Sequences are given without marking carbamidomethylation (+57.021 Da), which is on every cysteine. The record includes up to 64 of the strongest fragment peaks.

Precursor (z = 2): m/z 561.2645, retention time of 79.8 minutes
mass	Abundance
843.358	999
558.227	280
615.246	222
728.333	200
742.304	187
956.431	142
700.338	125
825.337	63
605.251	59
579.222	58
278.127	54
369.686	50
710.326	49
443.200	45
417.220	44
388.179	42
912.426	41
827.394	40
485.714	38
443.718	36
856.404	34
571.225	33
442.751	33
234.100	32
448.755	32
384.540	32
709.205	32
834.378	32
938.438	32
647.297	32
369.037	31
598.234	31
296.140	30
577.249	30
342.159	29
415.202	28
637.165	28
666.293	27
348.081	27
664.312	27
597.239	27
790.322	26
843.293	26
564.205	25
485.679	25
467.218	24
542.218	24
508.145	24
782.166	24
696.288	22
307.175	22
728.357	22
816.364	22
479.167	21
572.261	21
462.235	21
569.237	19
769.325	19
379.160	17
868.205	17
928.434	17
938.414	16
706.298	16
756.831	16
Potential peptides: {"THGFDGLDLF": "confident, 99%"}
PTMs: none; Elemental formula: C52H72N12O16; Bond coverage: 6 of 9; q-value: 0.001; Specificity: one end was not made by the enzyme; Residues the ladder does not order: T1-F4
Peak identities: 278.13 is b3-H2O; 443.20 is b4; 558.23 is b5; 597.24 is b6-H2O; 615.25 is b6; 700.34 is a7; 710.33 is b7-H2O; 728.33 is b7; 825.34 is b8-H2O; 843.36 is b8; 938.44 is b9-H2O; 956.43 is b9

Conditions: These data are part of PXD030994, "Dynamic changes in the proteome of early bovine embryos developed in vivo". Organism of origin: Bos taurus. Sample conditions: strain: Holstein (donor dams); material: pooled embryos; setting: developed in vivo; time: 8-12 cell stage. The sample was digested using trypsin. Mass spectrometer: timsTOF Pro.